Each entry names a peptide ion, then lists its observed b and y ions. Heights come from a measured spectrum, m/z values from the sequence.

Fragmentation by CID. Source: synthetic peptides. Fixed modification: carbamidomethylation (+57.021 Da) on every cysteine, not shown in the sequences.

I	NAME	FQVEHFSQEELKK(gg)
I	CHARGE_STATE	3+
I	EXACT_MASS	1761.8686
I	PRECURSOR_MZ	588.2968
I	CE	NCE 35
# peak_mz | Intensity % | Annotation
261.156 | 5 | y1
276.134 | 16 | b2
375.203 | 2 | b3
389.251 | 6 | y2
438.206 | 3 | b7 2+
444.743 | 2 | y6 2+
488.259 | 2 | y7 2+
502.335 | 20 | y3
504.245 | 2 | b4
561.793 | 4 | y8 2+
566.757 | 13 | b9 2+
630.323 | 5 | y9 2+
631.377 | 25 | y4
641.304 | 3 | b5
687.820 | 6 | b11 2+
694.844 | 13 | y10 2+
744.378 | 100 | y11 2+
751.867 | 3 | b12 2+
760.420 | 15 | y5
788.373 | 3 | b6
808.407 | 4 | y12 2+
875.405 | 3 | b7
888.479 | 1 | y6
975.511 | 2 | y7
1003.463 | 2 | b8
1374.632 | 1 | b11

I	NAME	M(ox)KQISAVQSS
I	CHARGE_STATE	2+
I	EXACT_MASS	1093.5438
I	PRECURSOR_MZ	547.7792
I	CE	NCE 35
# peak_mz | Intensity % | Annotation
193.082 | 11 | y2
276.138 | 5 | b2
302.660 | 24 | b5 2+
321.140 | 30 | y3
338.178 | 2 | b6 2+
387.713 | 21 | b7 2+
404.196 | 7 | b3
420.209 | 22 | y4
451.742 | 60 | b8 2+
474.261 | 3 | y9 2+
491.246 | 13 | y5
495.258 | 100 | b9 2+
517.280 | 62 | b4
578.278 | 40 | y6
604.312 | 19 | b5
675.349 | 47 | b6
691.362 | 6 | y7
774.418 | 97 | b7
819.421 | 7 | y8
902.476 | 58 | b8

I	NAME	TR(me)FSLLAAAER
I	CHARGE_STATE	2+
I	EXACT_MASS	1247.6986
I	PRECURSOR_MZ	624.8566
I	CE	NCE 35
# peak_mz | Intensity % | Annotation
175.119 | 1 | y1
272.172 | 13 | b2
304.162 | 4 | y2
310.182 | 2 | b5 2+
315.682 | 1 | y6 2+
366.724 | 4 | b6 2+
372.224 | 3 | y7 2+
375.199 | 10 | y3
402.242 | 14 | b7 2+
415.740 | 5 | y8 2+
419.240 | 4 | b3
437.761 | 12 | b8 2+
446.236 | 13 | y4
473.279 | 5 | b9 2+
489.274 | 5 | y9 2+
506.272 | 6 | b4
517.273 | 20 | y5
537.801 | 11 | b10 2+
574.333 | 13 | y10 2+
619.356 | 5 | b5
630.357 | 18 | y6
732.440 | 22 | b6
743.441 | 21 | y7
803.477 | 28 | b7
830.473 | 49 | y8
874.515 | 32 | b8
945.552 | 34 | b9
977.541 | 100 | y9
1074.594 | 99 | b10

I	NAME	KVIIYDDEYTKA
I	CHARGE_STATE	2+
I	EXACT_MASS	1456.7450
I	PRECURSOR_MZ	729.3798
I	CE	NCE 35
# peak_mz | Intensity % | Annotation
218.150 | 5 | y2
228.171 | 5 | b2
319.198 | 6 | y3
341.255 | 11 | b3
454.339 | 27 | b4
482.261 | 16 | y4
559.256 | 6 | y9 2+
611.304 | 31 | y5
615.798 | 5 | y10 2+
617.402 | 21 | b5
620.808 | 10 | b10 2+
665.332 | 6 | y11 2+
684.856 | 15 | b11 2+
841.357 | 32 | y7
847.456 | 29 | b7
976.499 | 18 | b8
1004.421 | 100 | y8
1117.505 | 65 | y9
1139.562 | 34 | b9
1230.589 | 87 | y10
1240.610 | 60 | b10
1329.657 | 42 | y11

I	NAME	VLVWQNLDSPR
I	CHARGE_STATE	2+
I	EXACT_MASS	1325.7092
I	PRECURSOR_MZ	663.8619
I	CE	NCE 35
# peak_mz | Intensity % | Annotation
213.160 | 23 | b2
272.172 | 24 | y2
312.228 | 20 | b3
359.204 | 50 | y3
415.212 | 19 | y7 2+
474.231 | 34 | y4
498.307 | 16 | b4
508.251 | 34 | y8 2+
557.786 | 62 | y9 2+
587.315 | 16 | y5
614.328 | 16 | y10 2+
626.366 | 20 | b5
701.358 | 55 | y6
740.409 | 6 | b6
829.416 | 51 | y7
853.493 | 13 | b7
968.520 | 34 | b8
1015.496 | 100 | y8
1055.552 | 19 | b9
1114.564 | 36 | y9
1152.605 | 3 | b10

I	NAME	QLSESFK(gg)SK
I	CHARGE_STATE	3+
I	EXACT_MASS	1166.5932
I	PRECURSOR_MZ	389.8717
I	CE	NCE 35
# peak_mz | Intensity % | Annotation
147.113 | 9 | y1
234.145 | 91 | y2
238.645 | 19 | y3 2+
242.150 | 3 | b2
312.179 | 38 | y4 2+
329.182 | 18 | b3
355.695 | 71 | y5 2+
420.217 | 12 | y6 2+
458.225 | 55 | b4
463.733 | 85 | y7 2+
467.735 | 18 | b7 2+
476.283 | 100 | y3
511.251 | 6 | b8 2+
520.275 | 5 | y8 2+
545.257 | 31 | b5
623.351 | 15 | y4
692.325 | 9 | b6
710.383 | 5 | y5

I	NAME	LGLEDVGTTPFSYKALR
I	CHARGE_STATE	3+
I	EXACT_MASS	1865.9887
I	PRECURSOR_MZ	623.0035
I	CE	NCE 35
# peak_mz | Intensity % | Annotation
284.197 | 6 | b3
288.203 | 1 | y2
325.703 | 1 | y5 2+
359.240 | 3 | y3
369.219 | 2 | y6 2+
413.239 | 11 | b4
442.753 | 2 | y7 2+
487.335 | 3 | y4
491.279 | 61 | y8 2+
528.266 | 15 | b5
541.803 | 31 | y9 2+
592.327 | 15 | y10 2+
650.398 | 3 | y5
670.372 | 51 | y12 2+
684.356 | 5 | b7
727.886 | 100 | y13 2+
737.430 | 5 | y6
754.885 | 1 | b14 2+
785.404 | 3 | b8
792.407 | 77 | y14 2+
848.949 | 24 | y15 2+
877.460 | 42 | y16 2+
884.499 | 4 | y7
886.452 | 2 | b9
981.552 | 13 | y8
983.504 | 2 | b10

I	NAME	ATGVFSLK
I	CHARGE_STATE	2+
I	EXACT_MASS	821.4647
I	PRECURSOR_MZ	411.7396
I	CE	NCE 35
# peak_mz | Intensity % | Annotation
173.092 | 30 | b2
329.182 | 9 | b4
347.229 | 4 | y3
376.221 | 11 | y7 2+
494.297 | 24 | y4
593.366 | 4 | y5
650.387 | 100 | y6
751.435 | 4 | y7

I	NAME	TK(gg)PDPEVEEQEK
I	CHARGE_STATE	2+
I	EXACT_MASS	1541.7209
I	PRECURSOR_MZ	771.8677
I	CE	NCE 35
# peak_mz | Intensity % | Annotation
344.193 | 29 | b2
533.257 | 1 | y4
556.273 | 7 | b4
600.275 | 2 | y10 2+
662.299 | 2 | y5
721.344 | 2 | y11 2+
761.368 | 1 | y6
881.436 | 1 | b7
987.463 | 20 | y8
1199.543 | 100 | y10

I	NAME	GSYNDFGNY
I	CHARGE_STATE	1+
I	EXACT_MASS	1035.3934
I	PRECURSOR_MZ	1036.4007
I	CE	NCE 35
# peak_mz | Intensity % | Annotation
353.146 | 2 | y3
422.167 | 3 | b4
500.214 | 26 | y4
537.194 | 16 | b5
615.241 | 12 | y5
684.262 | 62 | b6
729.284 | 24 | y6
741.284 | 31 | b7
855.327 | 100 | b8
892.347 | 30 | y7

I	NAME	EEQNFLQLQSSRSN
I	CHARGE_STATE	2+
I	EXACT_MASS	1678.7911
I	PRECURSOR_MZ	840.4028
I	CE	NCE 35
# peak_mz | Intensity % | Annotation
376.194 | 14 | y3
387.151 | 3 | b3
463.226 | 20 | y4
501.194 | 5 | b4
516.775 | 1 | y9 2+
550.258 | 100 | y5
647.331 | 2 | y11 2+
648.262 | 19 | b5
678.317 | 78 | y6
711.360 | 26 | y12 2+
730.860 | 35 | b12 2+
761.346 | 22 | b6
774.376 | 28 | b13 2+
775.882 | 3 | y13 2+
791.401 | 97 | y7
889.405 | 20 | b7
919.459 | 90 | y8
1002.489 | 29 | b8
1032.543 | 67 | y9
1130.548 | 36 | b9
1179.612 | 18 | y10
1217.580 | 11 | b10
1293.655 | 14 | y11
1304.612 | 6 | b11
1460.713 | 8 | b12

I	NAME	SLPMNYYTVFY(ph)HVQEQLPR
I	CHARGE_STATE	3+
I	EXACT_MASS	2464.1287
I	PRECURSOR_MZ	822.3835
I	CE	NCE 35
# peak_mz | Intensity % | Annotation
798.833 | 5 | b12 2+
880.414 | 10 | y13 2+
961.945 | 5 | y14 2+
1018.967 | 10 | y15 2+
1133.014 | 100 | y17 2+

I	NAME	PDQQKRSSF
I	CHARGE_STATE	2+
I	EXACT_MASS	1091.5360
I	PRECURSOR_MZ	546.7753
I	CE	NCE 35
# peak_mz | Intensity % | Annotation
166.086 | 11 | y1
213.087 | 17 | b2
253.118 | 11 | y2
341.146 | 22 | b3
377.204 | 11 | b6 2+
420.720 | 11 | b7 2+
440.735 | 100 | y7 2+
464.236 | 61 | b8 2+
469.204 | 17 | b4
496.251 | 61 | y4
498.249 | 72 | y8 2+
597.299 | 17 | b5
624.346 | 39 | y5
752.405 | 33 | y6
753.400 | 28 | b6
880.464 | 22 | y7
995.490 | 6 | y8